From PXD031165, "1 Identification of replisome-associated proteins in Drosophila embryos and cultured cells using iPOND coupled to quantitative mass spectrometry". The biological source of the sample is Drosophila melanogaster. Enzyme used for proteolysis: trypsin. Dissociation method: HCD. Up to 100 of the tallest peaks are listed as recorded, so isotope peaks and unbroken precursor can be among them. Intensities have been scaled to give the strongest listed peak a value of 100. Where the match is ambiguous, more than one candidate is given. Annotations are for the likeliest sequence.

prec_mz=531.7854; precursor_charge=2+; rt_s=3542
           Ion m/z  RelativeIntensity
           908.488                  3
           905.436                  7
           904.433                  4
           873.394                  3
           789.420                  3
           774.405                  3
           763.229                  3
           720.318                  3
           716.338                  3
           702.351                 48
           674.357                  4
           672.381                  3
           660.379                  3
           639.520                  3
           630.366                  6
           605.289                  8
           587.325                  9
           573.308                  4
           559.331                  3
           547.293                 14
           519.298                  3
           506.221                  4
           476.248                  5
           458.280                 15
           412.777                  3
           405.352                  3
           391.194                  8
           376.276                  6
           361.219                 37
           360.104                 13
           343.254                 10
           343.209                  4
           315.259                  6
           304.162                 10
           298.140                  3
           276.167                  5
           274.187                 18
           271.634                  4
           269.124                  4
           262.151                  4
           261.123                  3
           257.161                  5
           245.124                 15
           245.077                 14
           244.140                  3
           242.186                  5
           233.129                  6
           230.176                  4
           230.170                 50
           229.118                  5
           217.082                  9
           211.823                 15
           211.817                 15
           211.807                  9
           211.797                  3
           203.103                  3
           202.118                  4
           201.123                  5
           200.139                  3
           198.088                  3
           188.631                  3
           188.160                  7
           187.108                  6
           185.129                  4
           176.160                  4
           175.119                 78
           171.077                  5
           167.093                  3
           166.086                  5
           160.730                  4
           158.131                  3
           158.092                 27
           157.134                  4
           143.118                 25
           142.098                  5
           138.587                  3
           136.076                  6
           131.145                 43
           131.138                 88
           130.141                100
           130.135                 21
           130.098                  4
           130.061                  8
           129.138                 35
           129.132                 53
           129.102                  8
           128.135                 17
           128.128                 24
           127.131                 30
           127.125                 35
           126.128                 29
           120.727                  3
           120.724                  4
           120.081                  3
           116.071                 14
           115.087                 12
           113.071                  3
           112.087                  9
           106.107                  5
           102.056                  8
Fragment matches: 102.056 is imm(E), 112.087 is imm(R-NH3), 126.128 is reporter, 127.125 is reporter, 127.131 is reporter, 128.128 is reporter, 128.135 is reporter, 129.132 is reporter, 129.138 is reporter, 130.135 is reporter, 130.141 is reporter, 131.138 is reporter, 131.145 is reporter, 158.092 is y1-NH3, 175.119 is y1, 230.170 is whole tag, 244.140 is y2-H2O, 245.124 is y2-NH3, 262.151 is y2, 315.259 is a1, 343.209 is y3-H2O, 343.254 is b1, 360.104 is int DED, 361.219 is y3, 458.280 is b2, 476.248 is y4, 559.331 is a3, 587.325 is b3, 605.289 is y5, 674.357 is a4, 702.351 is b4, 720.318 is y6
Putative peptide: [TMT6plex]-LDEDVSR, 0.99
Precursor mass error: +0.6 ppm; From protein: Hpr1 (Hpr1, Q9VNI8); Organism: Drosophila melanogaster; Observed mass: 1061.556 Da